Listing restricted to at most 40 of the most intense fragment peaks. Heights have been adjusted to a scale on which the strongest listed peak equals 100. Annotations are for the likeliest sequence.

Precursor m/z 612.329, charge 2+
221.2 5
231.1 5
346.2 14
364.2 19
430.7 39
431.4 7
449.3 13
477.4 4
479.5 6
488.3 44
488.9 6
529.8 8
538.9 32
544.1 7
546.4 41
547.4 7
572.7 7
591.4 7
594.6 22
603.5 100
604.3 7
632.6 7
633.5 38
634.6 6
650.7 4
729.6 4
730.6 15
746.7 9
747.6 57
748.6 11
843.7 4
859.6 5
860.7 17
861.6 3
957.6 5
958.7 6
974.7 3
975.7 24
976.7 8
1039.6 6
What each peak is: 221.2 [a(2)], 231.1 [b(2)-H2O], 346.2 [b(3)-H2O], 364.2 [b(3)], 430.7 [y(7)++], 431.4 [y(3)-H2O], 449.3 [y(3) or a(4)], 477.4 [b(4)], 488.3 [y(8)++], 538.9 [y(9)++], 546.4 [y(4)], 547.4 [y(4) isotope], 591.4 [b(5)], 603.5 [precursor-H2O++], 633.5 [y(5)], 634.6 [y(5) isotope], 729.6 [y(6)-H2O], 730.6 [y(6)-NH3], 747.6 [y(6)], 748.6 [y(6) isotope], 843.7 [y(7)-NH3], 860.7 [y(7)], 861.6 [y(7) isotope], 957.6 [y(8)-H2O], 958.7 [y(8)-NH3], 975.7 [y(8)], 976.7 [y(8) isotope], 1039.6 [b(9)]
Proposed peptides:
1. FTDLNSPQK[Label:13C(6)15N(2)]R[Label:13C(6)15N(4)] 99%
Modified residues: a heavy SILAC label on K9 and a heavy SILAC label on R10
Molecular formula: C40[13C]12H84N10[15N]6O17
Monoisotopic mass: 1222.6425 Da
Cleavages seen: 7 of 9
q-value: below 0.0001
Protein: Small ribosomal subunit protein uS12 (rpsL, A6QEJ7)

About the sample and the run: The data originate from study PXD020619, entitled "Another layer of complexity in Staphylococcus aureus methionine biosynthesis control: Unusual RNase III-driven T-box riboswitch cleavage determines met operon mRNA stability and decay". Source species: Staphylococcus aureus subsp. aureus str. Newman. Recorded for this sample: strain: Newman; material: cells; medium: chemically defined medium without methionine; treatment: methionine addition after methionine deprivation; dose: 10 mM methionine. Enzyme: trypsin. MS2 resolution: low (0.5 m/z tolerance).